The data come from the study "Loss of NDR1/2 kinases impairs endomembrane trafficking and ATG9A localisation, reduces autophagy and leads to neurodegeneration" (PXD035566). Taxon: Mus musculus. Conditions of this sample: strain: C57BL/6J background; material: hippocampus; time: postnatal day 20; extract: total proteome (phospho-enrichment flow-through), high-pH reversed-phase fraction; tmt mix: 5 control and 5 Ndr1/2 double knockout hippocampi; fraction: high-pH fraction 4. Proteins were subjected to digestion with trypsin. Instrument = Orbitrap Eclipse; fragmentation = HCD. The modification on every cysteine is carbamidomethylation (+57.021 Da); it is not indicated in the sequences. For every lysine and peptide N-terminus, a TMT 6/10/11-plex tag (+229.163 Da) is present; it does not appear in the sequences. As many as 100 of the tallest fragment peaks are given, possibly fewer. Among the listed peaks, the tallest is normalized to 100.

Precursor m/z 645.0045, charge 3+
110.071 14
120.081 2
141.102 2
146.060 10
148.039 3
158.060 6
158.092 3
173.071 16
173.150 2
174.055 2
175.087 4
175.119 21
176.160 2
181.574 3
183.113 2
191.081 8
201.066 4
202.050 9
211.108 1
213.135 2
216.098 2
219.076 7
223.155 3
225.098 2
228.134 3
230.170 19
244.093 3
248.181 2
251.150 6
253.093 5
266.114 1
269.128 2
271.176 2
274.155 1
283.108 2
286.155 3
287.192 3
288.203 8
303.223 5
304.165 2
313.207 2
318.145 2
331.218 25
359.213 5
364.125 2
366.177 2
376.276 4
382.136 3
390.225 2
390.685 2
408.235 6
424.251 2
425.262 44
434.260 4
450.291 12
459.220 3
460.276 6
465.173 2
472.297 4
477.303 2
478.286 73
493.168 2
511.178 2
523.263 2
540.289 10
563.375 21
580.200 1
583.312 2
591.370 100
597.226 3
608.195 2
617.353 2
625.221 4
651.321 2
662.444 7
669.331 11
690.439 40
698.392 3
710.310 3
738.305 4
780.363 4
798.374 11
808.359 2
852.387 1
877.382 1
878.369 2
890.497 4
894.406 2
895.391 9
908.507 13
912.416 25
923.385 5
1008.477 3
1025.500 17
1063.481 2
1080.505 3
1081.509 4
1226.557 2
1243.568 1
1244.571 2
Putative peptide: TFLVW[Dioxidation]INEEDHLR
Confidence: 0.90
Alternatives: n/a
Formula: C85[13C]4H134N21[15N]O26
Monoisotopic mass: 1931.9944 Da
Precursor error: -1.4 ppm
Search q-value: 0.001
Species: Mus musculus
Ion assignments:
m/z 591.370: b3+
m/z 478.286: b2+
m/z 425.262: y3+
m/z 690.439: b4+
m/z 331.218: b1+
m/z 912.416: y7+
m/z 563.375: a3+
m/z 175.119: y1+
m/z 230.170: cleaved tag
m/z 1025.500: y8+
m/z 110.071: Imm-H
m/z 908.507: b5+
m/z 450.291: a2+
m/z 798.374: y6+
m/z 669.331: y5+
m/z 540.289: y4+
m/z 895.391: y7-NH3+
m/z 288.203: y2+
m/z 662.444: a4+
m/z 408.235: y3-NH3+
m/z 460.276: b2-H2O+
m/z 251.150: int HL
m/z 303.223: a1+
m/z 253.093: int DH
m/z 890.497: b5-H2O+
m/z 780.363: y6-H2O+
m/z 223.155: int HL-CO
m/z 1008.477: y8-NH3+
m/z 228.134: int IN
m/z 158.092: y1-NH3+
m/z 382.136: int EDH
m/z 244.093: int NE
m/z 225.098: int DH-CO
m/z 364.125: int EDH-H2O
m/z 523.263: y4-NH3+
m/z 651.321: y5-H2O+
m/z 1244.571: y9+ M+1
m/z 390.685: y6-H2O++
m/z 366.177: int DHL
m/z 216.098: int NE-CO
m/z 120.081: Imm-F
m/z 318.145: int VW[Dioxidation]
m/z 271.176: y2-NH3+
m/z 894.406: y7-H2O+
m/z 213.135: y3++
m/z 511.178: int EEDH
m/z 1243.568: y9+